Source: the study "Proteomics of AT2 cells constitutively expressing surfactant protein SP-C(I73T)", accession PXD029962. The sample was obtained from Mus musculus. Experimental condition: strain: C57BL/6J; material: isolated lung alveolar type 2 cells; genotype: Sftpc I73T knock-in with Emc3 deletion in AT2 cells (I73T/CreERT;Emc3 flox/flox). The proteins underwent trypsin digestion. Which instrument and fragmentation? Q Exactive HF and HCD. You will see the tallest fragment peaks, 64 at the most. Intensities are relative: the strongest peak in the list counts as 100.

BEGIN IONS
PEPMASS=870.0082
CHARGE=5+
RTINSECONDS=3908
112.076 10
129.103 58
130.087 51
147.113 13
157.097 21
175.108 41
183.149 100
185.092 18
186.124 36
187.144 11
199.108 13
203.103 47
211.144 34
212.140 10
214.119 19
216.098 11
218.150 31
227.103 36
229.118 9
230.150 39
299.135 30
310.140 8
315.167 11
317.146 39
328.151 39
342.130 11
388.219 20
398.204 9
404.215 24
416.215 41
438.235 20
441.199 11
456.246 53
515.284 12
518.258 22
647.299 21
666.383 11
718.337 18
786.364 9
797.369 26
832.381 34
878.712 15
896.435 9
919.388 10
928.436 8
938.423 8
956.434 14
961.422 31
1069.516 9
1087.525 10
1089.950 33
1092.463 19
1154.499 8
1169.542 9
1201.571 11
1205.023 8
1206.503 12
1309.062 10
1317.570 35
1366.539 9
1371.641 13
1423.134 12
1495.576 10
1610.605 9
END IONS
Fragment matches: 147.113 y1 | 218.150 y2 | 404.215 y4 | 518.258 y5 | 647.299 y6 | 718.337 y7 | 832.381 y8 | 961.422 y9 | 1092.463 y10 | 1206.503 y11 | 1366.539 y12 | 1495.576 y13 | 1610.605 y14 | 919.388 y16++ | 1089.950 y19++ | 1317.570 y23++ | 878.712 y23+++ | 203.103 b2 | 317.146 b3 | 416.215 b4 | 515.284 b5 | 1201.571 b11 | 129.103 y1-H2O | 130.087 y1-NH3 | 1309.062 y23-NH3++ | 185.092 b2-H2O | 299.135 b3-H2O | 398.204 b4-H2O | 1371.641 b13-H2O | 175.108 a2 | 388.219 a4 | 183.149 internal IP-CO | 186.124 internal NV-CO | 199.108 internal PE-CO | 211.144 internal IP | 212.140 internal TK-H2O | 214.119 internal NV | 216.098 internal TN | 227.103 internal PE | 229.118 internal VE | 230.150 internal TK | 310.140 internal PET-H2O | 315.167 internal TNV | 328.151 internal PET | 342.130 internal PED | 441.199 internal PEDV | 456.246 internal PETK | 666.383 internal PIPETK
Candidate sequences:
1. TTNVVEENKDASTIPIPETKPEDVKDEC(cam)NMENAENGEAK	99%
Modifications: carbamidomethylation on C28
Molecular formula: C178H289N49O73S2
Precursor mass error: +4.5 ppm
Intensity explained: 86%
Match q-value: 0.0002
From protein: High mobility group nucleosome-binding domain-containing protein 5 (Hmgn5, Q9JL35)
Order not fixed by the main ion series: E6-A11, S12-I16, P17-K20, P21-D23, V24-K25, G36-E37